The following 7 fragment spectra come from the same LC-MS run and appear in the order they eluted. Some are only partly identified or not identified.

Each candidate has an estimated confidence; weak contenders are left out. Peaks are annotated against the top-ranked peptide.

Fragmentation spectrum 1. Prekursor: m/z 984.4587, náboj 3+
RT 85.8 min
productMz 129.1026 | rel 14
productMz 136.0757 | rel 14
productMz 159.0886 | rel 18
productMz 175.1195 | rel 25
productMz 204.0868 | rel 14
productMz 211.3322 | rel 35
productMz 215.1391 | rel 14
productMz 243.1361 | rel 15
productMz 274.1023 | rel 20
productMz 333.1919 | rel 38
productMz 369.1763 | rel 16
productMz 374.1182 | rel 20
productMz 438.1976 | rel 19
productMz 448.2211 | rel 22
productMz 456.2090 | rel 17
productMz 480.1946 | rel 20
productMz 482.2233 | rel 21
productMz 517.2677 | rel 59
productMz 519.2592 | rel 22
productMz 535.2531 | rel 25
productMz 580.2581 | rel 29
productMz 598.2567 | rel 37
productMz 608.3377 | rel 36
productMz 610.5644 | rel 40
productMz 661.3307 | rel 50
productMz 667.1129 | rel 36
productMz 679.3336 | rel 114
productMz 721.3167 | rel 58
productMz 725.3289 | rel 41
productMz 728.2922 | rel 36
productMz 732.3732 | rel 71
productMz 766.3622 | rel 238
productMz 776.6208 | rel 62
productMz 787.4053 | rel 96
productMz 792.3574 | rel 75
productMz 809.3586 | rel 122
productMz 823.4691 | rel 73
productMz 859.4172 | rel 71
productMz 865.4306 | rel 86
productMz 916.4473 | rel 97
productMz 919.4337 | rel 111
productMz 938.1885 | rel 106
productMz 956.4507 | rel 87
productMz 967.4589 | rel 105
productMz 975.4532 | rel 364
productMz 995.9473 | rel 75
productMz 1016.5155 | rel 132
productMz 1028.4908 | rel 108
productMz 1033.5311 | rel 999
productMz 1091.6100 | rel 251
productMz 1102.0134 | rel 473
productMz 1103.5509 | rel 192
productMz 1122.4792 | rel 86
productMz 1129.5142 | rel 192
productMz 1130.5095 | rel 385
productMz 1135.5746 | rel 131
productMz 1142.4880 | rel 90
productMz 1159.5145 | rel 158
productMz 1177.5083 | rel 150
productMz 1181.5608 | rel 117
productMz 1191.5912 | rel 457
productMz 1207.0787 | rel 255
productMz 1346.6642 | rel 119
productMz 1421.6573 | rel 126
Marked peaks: 175.1195 -> y_1 +R, 679.3336 -> y_7, 766.3622 -> y_8 +S, 865.4306 -> y_9 +V, 1033.5311 -> y_11 +PA, 517.2677 -> y_11(2+), 1191.5912 -> y_13 +SA, 1207.0787 -> y_24(2+), 661.3307 -> y_7-18, 919.4337 -> y_10-17, 1016.5155 -> y_11-17, 721.3167 -> b_13-17(2+), 136.0757 -> imm Y
Candidate peptides:
1) YSESAGSYC[Carbamidomethyl]RPSLDSVSAPAVSSVSSGSR picked at isotope +1 (0.90)

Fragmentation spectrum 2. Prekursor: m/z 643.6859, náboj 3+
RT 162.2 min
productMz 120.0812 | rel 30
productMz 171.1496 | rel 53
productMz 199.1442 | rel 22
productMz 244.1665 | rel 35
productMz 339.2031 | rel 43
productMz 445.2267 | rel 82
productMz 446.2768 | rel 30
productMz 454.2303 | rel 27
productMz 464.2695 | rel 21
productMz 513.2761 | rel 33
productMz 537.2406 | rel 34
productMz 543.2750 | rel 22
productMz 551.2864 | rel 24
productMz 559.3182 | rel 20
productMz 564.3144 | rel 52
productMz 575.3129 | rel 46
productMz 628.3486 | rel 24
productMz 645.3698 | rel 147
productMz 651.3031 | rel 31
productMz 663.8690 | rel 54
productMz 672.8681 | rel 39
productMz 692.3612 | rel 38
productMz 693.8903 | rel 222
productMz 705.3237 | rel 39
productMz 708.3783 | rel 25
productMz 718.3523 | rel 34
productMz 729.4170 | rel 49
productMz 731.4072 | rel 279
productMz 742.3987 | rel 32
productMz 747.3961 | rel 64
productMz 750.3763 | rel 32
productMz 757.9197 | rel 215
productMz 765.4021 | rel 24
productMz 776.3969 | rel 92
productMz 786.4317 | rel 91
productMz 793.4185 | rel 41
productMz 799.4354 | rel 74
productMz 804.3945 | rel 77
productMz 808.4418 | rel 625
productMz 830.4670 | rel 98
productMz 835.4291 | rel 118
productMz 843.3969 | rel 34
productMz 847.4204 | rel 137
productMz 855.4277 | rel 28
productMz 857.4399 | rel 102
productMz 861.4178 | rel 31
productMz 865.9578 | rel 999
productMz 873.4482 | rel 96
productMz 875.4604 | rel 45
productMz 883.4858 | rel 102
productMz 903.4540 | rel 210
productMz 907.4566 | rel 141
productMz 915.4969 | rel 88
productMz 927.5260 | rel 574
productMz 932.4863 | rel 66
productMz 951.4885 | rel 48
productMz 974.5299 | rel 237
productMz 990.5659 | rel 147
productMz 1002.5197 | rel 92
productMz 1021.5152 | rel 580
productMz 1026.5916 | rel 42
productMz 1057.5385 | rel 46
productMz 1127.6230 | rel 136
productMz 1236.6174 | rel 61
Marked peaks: no ion series assigned
Candidate peptides: unassigned

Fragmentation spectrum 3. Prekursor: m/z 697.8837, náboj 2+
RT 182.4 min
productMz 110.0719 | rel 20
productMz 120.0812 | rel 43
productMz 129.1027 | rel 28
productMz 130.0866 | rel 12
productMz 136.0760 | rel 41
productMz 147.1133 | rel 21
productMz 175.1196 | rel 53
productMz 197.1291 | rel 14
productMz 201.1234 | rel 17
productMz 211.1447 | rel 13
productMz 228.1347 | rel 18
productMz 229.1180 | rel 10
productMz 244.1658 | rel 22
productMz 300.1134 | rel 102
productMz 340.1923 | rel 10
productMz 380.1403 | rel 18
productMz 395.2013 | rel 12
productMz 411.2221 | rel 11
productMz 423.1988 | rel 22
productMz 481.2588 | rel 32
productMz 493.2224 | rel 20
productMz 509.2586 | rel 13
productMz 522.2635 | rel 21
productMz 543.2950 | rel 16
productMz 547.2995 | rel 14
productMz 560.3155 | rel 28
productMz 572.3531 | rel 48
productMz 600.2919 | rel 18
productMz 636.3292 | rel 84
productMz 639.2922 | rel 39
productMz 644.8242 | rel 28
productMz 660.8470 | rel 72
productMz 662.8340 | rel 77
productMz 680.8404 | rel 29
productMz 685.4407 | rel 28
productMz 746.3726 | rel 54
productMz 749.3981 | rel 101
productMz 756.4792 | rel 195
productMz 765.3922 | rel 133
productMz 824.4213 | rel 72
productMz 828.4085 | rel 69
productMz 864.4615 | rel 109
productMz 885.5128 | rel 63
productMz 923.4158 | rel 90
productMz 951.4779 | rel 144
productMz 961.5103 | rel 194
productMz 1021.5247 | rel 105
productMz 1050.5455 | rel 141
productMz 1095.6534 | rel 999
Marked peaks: 175.1196 -> y_1 +R, 572.3531 -> y_6, 685.4407 -> y_7 +L, 756.4792 -> y_8 +A, 885.5128 -> y_9 +E, 1095.6534 -> y_11 +PL, 300.1134 -> b_2 +C[Pyro-carbamidomethyl]R, 639.2922 -> b_5 +PLE, 951.4779 -> b_9, 1050.5455 -> b_10 +V, 380.1403 -> b_3-17, 493.2224 -> b_4-17, 211.1447 -> internal PL, 228.1347 -> internal GAV, 411.2221 -> internal PLEA
Candidate peptides:
1) C[Pyro-carbamidomethyl]RPLEALGAVVAR (0.75)

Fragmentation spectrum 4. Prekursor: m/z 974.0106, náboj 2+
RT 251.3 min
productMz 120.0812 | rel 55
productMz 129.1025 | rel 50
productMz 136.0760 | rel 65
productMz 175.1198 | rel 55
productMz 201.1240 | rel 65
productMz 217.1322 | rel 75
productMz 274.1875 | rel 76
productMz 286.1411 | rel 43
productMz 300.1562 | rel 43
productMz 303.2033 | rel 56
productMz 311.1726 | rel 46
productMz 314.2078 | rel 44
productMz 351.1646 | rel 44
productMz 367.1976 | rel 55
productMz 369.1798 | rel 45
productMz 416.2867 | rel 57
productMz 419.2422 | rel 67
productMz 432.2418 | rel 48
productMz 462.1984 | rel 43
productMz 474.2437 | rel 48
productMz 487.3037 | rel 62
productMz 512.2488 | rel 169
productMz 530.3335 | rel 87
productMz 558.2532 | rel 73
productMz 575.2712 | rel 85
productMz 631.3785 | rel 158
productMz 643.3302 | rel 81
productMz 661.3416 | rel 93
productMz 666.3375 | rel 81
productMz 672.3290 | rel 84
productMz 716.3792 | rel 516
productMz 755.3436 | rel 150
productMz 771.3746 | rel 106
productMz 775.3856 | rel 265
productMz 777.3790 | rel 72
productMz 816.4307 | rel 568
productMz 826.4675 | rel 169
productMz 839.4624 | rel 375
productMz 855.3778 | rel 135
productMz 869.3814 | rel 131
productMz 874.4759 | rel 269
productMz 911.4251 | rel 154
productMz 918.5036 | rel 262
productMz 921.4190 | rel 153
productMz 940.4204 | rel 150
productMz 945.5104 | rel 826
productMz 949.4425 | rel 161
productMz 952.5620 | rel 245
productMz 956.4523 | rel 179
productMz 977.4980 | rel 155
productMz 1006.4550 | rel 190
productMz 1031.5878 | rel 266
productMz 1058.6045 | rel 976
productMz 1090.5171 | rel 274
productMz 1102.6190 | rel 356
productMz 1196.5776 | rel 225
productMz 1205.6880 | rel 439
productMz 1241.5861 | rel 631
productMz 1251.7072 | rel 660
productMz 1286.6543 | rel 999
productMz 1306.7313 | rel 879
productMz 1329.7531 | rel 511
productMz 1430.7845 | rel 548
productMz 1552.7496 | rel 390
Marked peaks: 303.2033 -> y_3 +GVK, 416.2867 -> y_4 +L, 530.3335 -> y_5 +N, 631.3785 -> y_6 +T, 1205.6880 -> y_11, 1306.7313 -> y_12 +T, 129.1025 -> y_1-18, 311.1726 -> b_4-18, 869.3814 -> b_8-18, 120.0812 -> imm F, 136.0760 -> imm Y
Candidate peptides:
1) IGGTYM[Oxidation]TFLNTVTNLGVK picked at isotope +2 (0.90)

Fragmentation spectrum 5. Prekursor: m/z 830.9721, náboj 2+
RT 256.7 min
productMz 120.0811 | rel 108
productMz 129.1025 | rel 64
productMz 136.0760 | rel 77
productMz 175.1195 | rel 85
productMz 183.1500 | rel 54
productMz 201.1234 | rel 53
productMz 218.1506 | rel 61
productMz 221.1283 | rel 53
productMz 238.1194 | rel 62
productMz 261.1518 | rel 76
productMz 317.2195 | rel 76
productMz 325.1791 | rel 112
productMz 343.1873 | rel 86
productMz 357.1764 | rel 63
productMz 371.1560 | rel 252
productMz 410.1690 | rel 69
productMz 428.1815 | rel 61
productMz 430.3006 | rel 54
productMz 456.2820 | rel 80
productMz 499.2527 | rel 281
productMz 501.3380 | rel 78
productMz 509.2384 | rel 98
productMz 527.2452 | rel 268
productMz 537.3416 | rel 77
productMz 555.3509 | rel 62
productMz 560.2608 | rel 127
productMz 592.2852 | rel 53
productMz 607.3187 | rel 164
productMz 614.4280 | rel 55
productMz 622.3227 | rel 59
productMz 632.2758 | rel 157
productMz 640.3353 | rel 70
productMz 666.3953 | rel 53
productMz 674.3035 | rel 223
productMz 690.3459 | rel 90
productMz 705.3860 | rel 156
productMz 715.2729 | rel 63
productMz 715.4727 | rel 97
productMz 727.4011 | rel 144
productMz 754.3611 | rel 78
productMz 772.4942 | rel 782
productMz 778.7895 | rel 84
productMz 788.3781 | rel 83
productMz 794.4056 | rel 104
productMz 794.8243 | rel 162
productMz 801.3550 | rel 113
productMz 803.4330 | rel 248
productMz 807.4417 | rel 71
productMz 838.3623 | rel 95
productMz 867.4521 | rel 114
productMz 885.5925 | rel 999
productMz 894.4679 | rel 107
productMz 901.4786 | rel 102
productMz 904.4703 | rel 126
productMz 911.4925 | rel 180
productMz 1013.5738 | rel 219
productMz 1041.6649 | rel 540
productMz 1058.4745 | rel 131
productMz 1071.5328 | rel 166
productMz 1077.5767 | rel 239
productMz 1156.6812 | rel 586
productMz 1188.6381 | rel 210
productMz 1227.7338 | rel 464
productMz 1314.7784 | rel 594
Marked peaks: 218.1506 -> y_2 +AK, 317.2195 -> y_3 +V, 430.3006 -> y_4 +L, 501.3380 -> y_5 +A, 614.4280 -> y_6 +L, 715.4727 -> y_7 +T, 772.4942 -> y_8 +G, 885.5925 -> y_9 +I, 1041.6649 -> y_11 +GV, 1156.6812 -> y_12 +D, 1227.7338 -> y_13 +A, 1314.7784 -> y_14 +S, 129.1025 -> y_1-18, 201.1234 -> y_2-17, 221.1283 -> a_2, 357.1764 -> internal TPSA, 371.1560 -> internal PSAD, 428.1815 -> internal PSADG, 527.2452 -> internal PSADGV, 120.0811 -> imm F
Candidate peptides:
1) FTPSADGVIGTLALVAK picked at isotope +1 (0.99)

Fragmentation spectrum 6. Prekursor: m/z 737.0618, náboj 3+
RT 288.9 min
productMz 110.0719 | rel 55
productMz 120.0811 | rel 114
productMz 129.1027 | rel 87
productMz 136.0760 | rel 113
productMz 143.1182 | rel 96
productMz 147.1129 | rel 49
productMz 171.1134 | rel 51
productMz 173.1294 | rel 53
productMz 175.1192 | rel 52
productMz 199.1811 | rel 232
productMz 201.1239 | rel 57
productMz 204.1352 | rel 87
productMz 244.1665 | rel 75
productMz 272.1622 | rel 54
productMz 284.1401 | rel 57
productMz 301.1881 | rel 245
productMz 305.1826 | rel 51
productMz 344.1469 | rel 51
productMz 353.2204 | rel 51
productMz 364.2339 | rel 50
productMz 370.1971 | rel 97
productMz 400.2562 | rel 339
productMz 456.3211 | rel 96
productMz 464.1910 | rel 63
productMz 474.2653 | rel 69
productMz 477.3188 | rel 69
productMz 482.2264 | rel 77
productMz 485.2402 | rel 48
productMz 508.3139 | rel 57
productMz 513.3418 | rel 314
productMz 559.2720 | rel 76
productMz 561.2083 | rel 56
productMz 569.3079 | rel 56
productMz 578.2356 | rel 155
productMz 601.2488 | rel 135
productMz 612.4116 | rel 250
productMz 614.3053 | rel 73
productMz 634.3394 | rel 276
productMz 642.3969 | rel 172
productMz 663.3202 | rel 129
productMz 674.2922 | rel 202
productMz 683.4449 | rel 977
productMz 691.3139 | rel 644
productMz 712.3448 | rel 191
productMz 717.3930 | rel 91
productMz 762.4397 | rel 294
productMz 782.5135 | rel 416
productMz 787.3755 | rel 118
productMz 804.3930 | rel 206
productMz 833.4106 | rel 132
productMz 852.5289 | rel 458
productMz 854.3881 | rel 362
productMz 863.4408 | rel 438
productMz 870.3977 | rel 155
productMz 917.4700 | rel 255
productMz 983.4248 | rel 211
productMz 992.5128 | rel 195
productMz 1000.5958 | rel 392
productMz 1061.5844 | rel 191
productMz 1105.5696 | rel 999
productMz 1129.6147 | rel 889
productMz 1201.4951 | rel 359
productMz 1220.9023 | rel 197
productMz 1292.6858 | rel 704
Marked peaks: 147.1129 -> y_1 +K, 244.1665 -> y_2 +P, 301.1881 -> y_3 +G, 400.2562 -> y_4 +V, 513.3418 -> y_5 +I, 612.4116 -> y_6 +V, 683.4449 -> y_7 +A, 782.5135 -> y_8 +V, 1000.5958 -> y_9 +W[Dioxidation], 1129.6147 -> y_10 +E, 1292.6858 -> y_11 +Y, 804.3930 -> b_7, 917.4700 -> b_8 +L, 129.1027 -> y_1-18, 787.3755 -> b_7-17, 199.1811 -> a_2, 143.1182 -> internal VA-28, 171.1134 -> internal VA, 464.1910 -> internal PNHD, 578.2356 -> internal PNHDN, 691.3139 -> internal PNHDNL, 110.0719 -> imm H, 136.0760 -> imm Y
Candidate peptides:
1) LIPNHDNLYEW[Dioxidation]VAVIVGPK (0.90)

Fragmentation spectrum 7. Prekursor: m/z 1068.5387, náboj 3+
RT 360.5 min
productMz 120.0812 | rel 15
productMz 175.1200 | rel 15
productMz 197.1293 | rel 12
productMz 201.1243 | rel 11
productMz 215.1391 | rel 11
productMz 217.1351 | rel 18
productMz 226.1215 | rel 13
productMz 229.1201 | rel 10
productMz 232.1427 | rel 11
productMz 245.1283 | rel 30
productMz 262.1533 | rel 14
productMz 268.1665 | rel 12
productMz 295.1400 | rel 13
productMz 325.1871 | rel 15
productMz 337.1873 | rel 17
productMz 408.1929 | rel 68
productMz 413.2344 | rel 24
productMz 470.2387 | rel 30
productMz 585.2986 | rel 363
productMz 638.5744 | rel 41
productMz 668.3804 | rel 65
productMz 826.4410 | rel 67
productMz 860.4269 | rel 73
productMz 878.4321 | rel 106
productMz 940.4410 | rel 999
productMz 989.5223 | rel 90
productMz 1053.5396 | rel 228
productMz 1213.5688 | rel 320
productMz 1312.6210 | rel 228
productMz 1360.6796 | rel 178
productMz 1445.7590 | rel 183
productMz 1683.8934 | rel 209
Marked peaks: 175.1200 -> y_1 +R, 262.1533 -> y_2 +S, 585.2986 -> y_5 +PPE, 940.4410 -> y_8 +PEE, 1053.5396 -> y_9 +L, 1213.5688 -> y_10 +C[Carbamidomethyl], 1312.6210 -> y_11 +V, 201.1243 -> b_2 +TV, 989.5223 -> b_10, 245.1283 -> y_2-17, 470.2387 -> y_4-18, 197.1293 -> internal PV, 268.1665 -> internal PVA, 325.1871 -> internal GPVA, 408.1929 -> internal PFY, 120.0812 -> imm F
Candidate peptides:
1) TVLGAIADTFGPVAAPFYVVC[Carbamidomethyl]LPEEPPESR picked at isotope +1 (0.90)

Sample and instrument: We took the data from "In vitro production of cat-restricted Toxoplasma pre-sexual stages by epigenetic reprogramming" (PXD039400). Species in the dataset: Homo sapiens and Toxoplasma gondii RH. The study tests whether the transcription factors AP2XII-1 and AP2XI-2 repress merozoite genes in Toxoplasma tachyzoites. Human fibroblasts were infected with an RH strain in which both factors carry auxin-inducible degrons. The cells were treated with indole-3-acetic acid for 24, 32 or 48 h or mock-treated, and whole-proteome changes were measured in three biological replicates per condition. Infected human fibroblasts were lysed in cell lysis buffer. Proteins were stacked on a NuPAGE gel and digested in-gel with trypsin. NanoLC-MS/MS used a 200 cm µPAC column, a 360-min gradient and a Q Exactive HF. Experimental condition: strain: RH AP2XII-1 mAID / AP2XI-2 mAID; material: infected human foreskin fibroblast cells; genotype: AP2XII-1 and AP2XI-2 conditional double knockdown (auxin-inducible degron); treatment: indole-3-acetic acid (AP2 depletion); time: 48 h; medium: DMEM with 10% fetal bovine serum. Enzyme: trypsin. Acquired on Q Exactive HF.